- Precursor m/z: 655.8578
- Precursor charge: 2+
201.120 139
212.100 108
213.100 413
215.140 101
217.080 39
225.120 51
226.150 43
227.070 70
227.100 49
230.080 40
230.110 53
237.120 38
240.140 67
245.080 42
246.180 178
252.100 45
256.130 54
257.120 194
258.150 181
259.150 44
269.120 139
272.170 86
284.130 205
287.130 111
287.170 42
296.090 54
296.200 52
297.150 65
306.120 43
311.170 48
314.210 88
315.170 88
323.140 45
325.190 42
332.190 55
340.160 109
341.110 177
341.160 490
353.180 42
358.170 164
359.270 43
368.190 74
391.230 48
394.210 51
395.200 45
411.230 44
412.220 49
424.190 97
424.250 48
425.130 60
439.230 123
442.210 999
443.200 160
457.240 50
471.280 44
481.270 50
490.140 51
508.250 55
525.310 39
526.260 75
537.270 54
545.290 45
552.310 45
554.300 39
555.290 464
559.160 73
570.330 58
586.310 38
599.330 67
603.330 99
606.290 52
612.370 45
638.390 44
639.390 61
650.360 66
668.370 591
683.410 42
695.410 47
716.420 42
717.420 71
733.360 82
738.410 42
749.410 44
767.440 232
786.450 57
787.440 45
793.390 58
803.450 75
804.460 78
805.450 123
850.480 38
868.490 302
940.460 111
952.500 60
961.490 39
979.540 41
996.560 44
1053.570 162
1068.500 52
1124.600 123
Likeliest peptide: SVAGQTVLITGAGH, 0.99
Elemental formula: C56H95N17O19
Theoretical neutral mass: 1309.6990 Da
Error: +1.6 ppm
Explained intensity: 53%
Cleavages seen: 11 of 13
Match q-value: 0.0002
Protein: 17-beta-hydroxysteroid dehydrogenase 13 (Hsd17b13, Q5M875)
Precursor neutral mass: 1309.701 Da
Order not shown by the fragments: S1-V2, G13-H14
Fragment matches:
213.100 → y2
284.130 → y3
341.160 → y4
442.210 → y5
555.290 → y6
668.370 → y7
767.440 → y8
868.490 → y9
996.560 → y10
1053.570 → y11
1124.600 → y12
258.150 → b3
315.170 → b4
424.190 → y5-18
537.270 → y6-18
650.360 → y7-18
850.480 → y9-18
979.540 → y10-17
554.300 → y12-17(2+)
603.330 → y13-18(2+)
297.150 → b4-18
526.260 → b6-18
738.410 → b8-18
287.170 → a4
215.140 → internal IT
296.200 → internal TVL-18
314.210 → internal TVL
358.170 → internal AGQT

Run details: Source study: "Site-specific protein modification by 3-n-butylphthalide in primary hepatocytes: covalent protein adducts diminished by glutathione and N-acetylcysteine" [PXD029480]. The biological material was derived from Rattus norvegicus. The proteins were cleaved with trypsin. Recorded on Q Exactive HF-X.